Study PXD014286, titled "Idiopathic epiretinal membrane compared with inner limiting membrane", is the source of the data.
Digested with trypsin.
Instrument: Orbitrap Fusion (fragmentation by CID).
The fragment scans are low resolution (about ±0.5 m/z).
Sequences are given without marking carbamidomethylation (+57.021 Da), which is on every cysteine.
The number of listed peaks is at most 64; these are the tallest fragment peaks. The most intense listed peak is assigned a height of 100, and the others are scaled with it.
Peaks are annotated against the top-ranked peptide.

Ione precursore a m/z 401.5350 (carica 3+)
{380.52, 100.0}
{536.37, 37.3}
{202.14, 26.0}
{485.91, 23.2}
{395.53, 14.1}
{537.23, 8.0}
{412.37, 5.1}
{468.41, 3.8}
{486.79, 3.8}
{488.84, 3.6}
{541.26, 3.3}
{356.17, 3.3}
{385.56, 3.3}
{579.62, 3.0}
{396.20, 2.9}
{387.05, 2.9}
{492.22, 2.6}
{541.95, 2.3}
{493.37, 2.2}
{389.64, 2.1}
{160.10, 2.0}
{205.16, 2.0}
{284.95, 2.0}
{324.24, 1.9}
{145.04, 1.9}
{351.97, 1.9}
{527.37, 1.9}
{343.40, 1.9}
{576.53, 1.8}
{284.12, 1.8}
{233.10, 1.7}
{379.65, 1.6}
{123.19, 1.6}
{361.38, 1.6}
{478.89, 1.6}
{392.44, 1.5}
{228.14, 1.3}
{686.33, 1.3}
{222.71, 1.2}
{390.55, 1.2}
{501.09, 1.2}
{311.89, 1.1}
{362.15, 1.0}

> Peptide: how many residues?
The peptide has 10 residues.

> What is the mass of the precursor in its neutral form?
Result 1201.583 Da; calc: (m/z − 1.00728) × 3.

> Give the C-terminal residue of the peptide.
Arginine, R.

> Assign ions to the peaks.
y4 492.22 | y7++ +HGH 412.37 | y8++ +F 485.91 | y9++ +T 536.37 | b6++ 356.17 | a2 205.16 | precursor-H2O+++ 395.53

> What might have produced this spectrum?
1) MTFHGHGFLR	0.99

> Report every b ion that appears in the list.
b6.